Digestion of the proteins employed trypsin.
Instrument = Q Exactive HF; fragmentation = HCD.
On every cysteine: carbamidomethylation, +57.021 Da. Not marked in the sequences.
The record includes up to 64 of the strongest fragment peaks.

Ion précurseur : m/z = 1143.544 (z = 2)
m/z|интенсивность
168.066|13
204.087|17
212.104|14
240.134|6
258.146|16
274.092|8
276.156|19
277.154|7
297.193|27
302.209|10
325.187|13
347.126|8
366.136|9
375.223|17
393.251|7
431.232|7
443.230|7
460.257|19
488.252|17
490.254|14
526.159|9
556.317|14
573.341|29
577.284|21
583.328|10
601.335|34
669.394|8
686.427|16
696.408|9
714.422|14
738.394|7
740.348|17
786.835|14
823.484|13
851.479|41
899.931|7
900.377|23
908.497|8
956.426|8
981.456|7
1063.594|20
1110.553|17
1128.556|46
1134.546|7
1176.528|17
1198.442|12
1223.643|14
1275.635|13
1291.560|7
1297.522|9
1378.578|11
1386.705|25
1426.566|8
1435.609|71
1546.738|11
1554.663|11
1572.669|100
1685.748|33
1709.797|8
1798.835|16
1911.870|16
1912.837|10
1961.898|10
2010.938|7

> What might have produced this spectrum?
1. GPGLYLIHGSDLYCYSDVEK 99%

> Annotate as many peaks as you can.
276.156 [y2], 375.223 [y3], 490.254 [y4], 577.284 [y5], 740.348 [y6], 900.377 [y7], 1176.528 [y9], 1291.560 [y10], 1378.578 [y11], 1435.609 [y12], 1572.669 [y13], 786.835 [y13^2], 1685.748 [y14], 1798.835 [y15], 899.931 [y15^2], 1961.898 [y16], 981.456 [y16^2], 212.104 [b3], 325.187 [b4], 488.252 [b5], 601.335 [b6], 714.422 [b7], 851.479 [b8], 908.497 [b9], 1110.553 [b11], 1223.643 [b12], 1386.705 [b13], 1546.738 [b14], 1709.797 [b15], 1911.870 [b17], 956.426 [b17^2], 2010.938 [b18], 258.146 [y2-18], 1554.663 [y13-18], 583.328 [b6-18], 696.408 [b7-18], 297.193 [a4], 460.257 [a5], 573.341 [a6], 686.427 [a7], 823.484 [a8], 1134.546 [parent-18^2], 277.154 [int LY], 431.232 [int PGLY], 526.159 [int CYSD]

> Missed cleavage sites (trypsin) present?
It has none.